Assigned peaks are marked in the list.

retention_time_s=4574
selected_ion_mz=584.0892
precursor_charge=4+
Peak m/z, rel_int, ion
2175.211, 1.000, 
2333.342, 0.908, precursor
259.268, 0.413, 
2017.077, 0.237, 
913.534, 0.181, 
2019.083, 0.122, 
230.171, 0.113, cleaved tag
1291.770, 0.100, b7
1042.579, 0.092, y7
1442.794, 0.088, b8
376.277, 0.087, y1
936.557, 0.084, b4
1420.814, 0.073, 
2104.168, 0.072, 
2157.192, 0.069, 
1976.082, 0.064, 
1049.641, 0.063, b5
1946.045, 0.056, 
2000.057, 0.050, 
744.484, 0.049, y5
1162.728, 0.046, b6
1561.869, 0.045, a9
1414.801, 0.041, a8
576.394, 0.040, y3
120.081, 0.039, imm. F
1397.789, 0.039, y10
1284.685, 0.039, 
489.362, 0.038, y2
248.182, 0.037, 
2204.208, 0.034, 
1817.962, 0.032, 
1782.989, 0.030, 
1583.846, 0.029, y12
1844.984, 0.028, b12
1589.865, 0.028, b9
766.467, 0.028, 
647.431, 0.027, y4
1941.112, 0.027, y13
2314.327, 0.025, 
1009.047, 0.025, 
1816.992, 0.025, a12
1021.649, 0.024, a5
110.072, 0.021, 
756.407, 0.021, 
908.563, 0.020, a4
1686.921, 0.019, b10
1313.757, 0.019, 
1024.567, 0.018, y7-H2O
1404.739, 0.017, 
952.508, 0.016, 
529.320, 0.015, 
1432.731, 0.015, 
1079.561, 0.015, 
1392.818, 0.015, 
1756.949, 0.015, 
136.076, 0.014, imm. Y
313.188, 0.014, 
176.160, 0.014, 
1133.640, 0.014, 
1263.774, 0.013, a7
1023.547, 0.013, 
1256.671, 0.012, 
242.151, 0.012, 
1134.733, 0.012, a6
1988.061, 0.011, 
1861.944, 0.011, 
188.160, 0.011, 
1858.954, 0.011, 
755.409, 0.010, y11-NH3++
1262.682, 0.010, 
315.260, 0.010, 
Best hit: [+229.1629]-YK[+229.1629]GEIIEEFPASLK[+229.1629] + a sodium ion in place of a proton (+21.982 Da) (site open), strong, 90%
Taxon: Bacillus subtilis

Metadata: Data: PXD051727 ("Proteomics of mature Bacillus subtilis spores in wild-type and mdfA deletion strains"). Source species: Bacillus subtilis PY79. Sample conditions: strain: PY79; material: mature spores; extract: high pH reversed-phase peptide fraction; fraction: 5. For digestion, trypsin was used. The peptides were measured on Orbitrap Fusion.